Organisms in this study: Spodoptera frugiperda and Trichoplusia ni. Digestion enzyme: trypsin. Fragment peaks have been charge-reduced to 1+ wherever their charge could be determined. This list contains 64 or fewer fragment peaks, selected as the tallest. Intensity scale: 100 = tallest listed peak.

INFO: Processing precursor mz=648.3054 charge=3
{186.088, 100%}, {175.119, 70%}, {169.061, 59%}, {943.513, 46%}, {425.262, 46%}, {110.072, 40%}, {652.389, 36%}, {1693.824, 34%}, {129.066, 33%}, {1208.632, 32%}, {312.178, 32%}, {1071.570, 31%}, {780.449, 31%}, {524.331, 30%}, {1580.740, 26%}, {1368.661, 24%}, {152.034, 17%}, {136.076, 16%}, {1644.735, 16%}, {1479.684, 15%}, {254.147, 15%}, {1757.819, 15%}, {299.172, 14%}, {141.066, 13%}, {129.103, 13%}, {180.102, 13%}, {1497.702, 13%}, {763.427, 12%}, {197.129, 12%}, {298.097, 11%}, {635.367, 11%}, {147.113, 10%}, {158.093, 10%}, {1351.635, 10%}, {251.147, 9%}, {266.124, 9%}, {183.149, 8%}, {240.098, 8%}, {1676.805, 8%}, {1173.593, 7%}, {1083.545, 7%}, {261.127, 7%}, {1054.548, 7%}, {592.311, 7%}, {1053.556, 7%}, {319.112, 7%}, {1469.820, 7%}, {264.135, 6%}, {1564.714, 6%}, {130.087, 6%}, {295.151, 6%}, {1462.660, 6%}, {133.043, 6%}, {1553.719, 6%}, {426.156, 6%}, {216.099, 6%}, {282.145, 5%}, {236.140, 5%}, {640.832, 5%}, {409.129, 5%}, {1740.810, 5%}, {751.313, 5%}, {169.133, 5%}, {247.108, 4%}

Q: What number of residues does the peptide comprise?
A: 15 residues.

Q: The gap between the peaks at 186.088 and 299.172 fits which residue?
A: The spacing of 113.084 matches leucine or isoleucine (L/I), whose residue mass is 113.084.

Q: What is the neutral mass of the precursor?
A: Subtract 1.00728 from the m/z and multiply the result by 3: 1941.894 Da.

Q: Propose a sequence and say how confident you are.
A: GQLM(ox)EC(cam)HQYQQVLHR - confident

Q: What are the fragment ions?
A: b2 = 186.088, y1 = 175.119, b2-NH3 = 169.061, y7 = 943.513, y3 = 425.262, Imm-H = 110.072, y5 = 652.389, y13-CH4SO = 1693.824, y9 = 1208.632, y2 = 312.178, y8 = 1071.570, y6 = 780.449, y4 = 524.331, y12-CH4SO = 1580.740, y10 = 1368.661, Imm-Y = 136.076, y12 = 1644.735, y11-H2O = 1479.684, y13 = 1757.819, b3 = 299.172, y11 = 1497.702, y6-NH3 = 763.427, internal C(cam)H = 298.097, y5-NH3 = 635.367, a2 = 158.093, y10-NH3 = 1351.635, internal HQ = 266.124, internal LM(ox) = 261.127, y8-NH3 = 1054.548, y2-NH3 = 295.151, Imm-C(cam) = 133.043, internal C(cam)HQ = 426.156, b3-NH3 = 282.145, y13-NH3 = 1740.810, b12-NH3++ = 751.313

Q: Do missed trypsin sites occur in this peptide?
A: None were missed.

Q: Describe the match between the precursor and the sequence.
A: The deviation from the calculated m/z of 648.3052 is +0.3 ppm.

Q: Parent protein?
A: Basic proline-rich protein (LOC118273168, A0A2H1X1N6, Spodoptera frugiperda), residues 40 to 54; it is shared, with other genes numbering 1.

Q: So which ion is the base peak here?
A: At m/z 186.088 the ion is b2, which denotes the first 2 residues (GQ), charge 1+.